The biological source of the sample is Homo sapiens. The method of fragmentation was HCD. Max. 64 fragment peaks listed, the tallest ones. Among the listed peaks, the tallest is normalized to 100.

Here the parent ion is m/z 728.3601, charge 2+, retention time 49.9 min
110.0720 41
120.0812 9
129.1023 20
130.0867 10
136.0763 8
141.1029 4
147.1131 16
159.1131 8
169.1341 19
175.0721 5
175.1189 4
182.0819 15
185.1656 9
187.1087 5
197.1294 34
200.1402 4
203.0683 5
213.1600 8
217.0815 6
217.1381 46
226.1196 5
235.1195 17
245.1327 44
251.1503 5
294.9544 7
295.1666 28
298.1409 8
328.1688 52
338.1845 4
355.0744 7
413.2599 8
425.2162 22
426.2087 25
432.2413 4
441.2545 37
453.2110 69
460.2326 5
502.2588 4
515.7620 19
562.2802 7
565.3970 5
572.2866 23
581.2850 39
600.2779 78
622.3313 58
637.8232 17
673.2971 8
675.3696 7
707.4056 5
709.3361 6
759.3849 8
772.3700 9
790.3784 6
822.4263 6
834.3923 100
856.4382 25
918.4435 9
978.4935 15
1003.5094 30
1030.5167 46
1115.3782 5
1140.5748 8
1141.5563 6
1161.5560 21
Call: DSLHFPHPVMIY, 0.99
Chemical formula: C69H98N16O17S; Calculated monoisotopic mass: 1454.7017 Da; Bond coverage: 9 of 11; Organism: Homo sapiens; Precursor neutral mass: 1454.706 Da; Order not shown by the fragments: D1-S2, P8-V9
Assigned peaks:
  110.0720 imm(H)
  120.0812 imm(F)
  136.0763 imm(Y)
  169.1341 int. PV-CO
  175.0721 a(2)+
  182.0819 y(1)+
  197.1294 int. PV
  203.0683 b(2)+
  217.1381 int. MI-CO
  235.1195 int. PH
  245.1327 int. MI
  251.1503 int. LH
  295.1666 y(2)+
  298.1409 b(3)-H2O+
  328.1688 int. PVM
  338.1845 int. SLH
  425.2162 a(4)+
  426.2087 y(3)+
  441.2545 int. PVMI
  453.2110 b(4)+
  502.2588 y(8)++
  515.7620 b(9)++
  562.2802 int. PHPVM
  572.2866 a(5)+
  581.2850 b(10)++
  600.2779 b(5)+
  622.3313 y(5)+
  637.8232 b(11)++
  675.3696 int. PHPVMI
  759.3849 y(6)+
  834.3923 b(7)+
  856.4382 y(7)+
  1003.5094 y(8)+
  1030.5167 b(9)+
  1140.5748 y(9)+
  1161.5560 b(10)+